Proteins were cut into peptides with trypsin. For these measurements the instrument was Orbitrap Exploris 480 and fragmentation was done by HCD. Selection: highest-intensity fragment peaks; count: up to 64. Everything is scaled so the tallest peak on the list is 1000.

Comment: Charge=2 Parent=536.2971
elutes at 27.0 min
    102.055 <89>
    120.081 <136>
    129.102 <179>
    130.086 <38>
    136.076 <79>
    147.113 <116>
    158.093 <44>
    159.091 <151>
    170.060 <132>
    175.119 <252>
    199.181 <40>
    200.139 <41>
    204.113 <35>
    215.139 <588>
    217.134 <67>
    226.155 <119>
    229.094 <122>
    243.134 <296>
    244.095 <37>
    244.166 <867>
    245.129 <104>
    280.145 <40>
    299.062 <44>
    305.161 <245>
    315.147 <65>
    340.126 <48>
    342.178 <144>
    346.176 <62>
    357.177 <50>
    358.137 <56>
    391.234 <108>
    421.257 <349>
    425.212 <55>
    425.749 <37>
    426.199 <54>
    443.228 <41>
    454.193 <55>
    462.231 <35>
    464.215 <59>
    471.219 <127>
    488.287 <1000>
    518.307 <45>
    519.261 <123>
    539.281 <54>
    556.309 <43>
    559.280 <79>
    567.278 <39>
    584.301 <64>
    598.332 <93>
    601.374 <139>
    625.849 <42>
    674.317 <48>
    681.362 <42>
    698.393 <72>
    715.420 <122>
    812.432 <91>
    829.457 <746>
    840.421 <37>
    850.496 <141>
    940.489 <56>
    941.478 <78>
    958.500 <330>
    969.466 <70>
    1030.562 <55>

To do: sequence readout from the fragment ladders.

The precursor at m/z 536.2971, charge 2+, has a neutral mass of 1070.580 Da.

Take water plus a proton (19.018) as the start and read the y series from the C-terminus:
y1 147.113: +128.095 = K
y2 244.166: +97.053 = P
y3 391.234: +147.068 = F
y4 488.287: +97.053 = P
y5 601.374: +113.087 = L/I
y6 715.420: +114.046 = N
y7 829.457: +114.037 = N
y8 958.500: +129.043 = E
Mass difference, last y ion to MH+: 113.09 = L/I

b ions read from the N-terminal end; the starting point is a proton (1.007):
b2 243.134: +242.127 = possibly E + L/I, or K + N (order not shown)
b3 357.177: +114.043 = N
b4 471.219: +114.042 = N
b5 584.301: +113.082 = L/I
b6 681.362: +97.061 = P
Step from the final b ion to the whole peptide (MH+ - H2O): 372.21 = an open gap

We match the spectrum to LENNIPFPK, calculated mass 1070.576 Da. Telling L from I takes more than these masses.

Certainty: confident, 99%
Fragment annotation: y4 = 488.29; y2 = 244.17; y7 = 829.46; a2 = 215.14; y8 = 958.50; b2 = 243.13; y1-H2O = 129.10; int(NNI) = 342.18; y5 = 601.37; imm(F) = 120.08; b4 = 471.22; int(NN) = 229.09; y6 = 715.42; y2-H2O = 226.16; y1 = 147.11; y3 = 391.23; int(PF) = 245.13; y7-NH3 = 812.43; imm(E) = 102.06; y8-NH3 = 941.48; y6-NH3 = 698.39; int(PF-CO) = 217.13; b5 = 584.30; y8-H2O = 940.49; int(ENN) = 358.14; b4-NH3 = 454.19; b3 = 357.18; int(ENN-H2O) = 340.13; a5 = 556.31; b6 = 681.36; a4 = 443.23; b5-NH3 = 567.28; y1-NH3 = 130.09; int(EN) = 244.10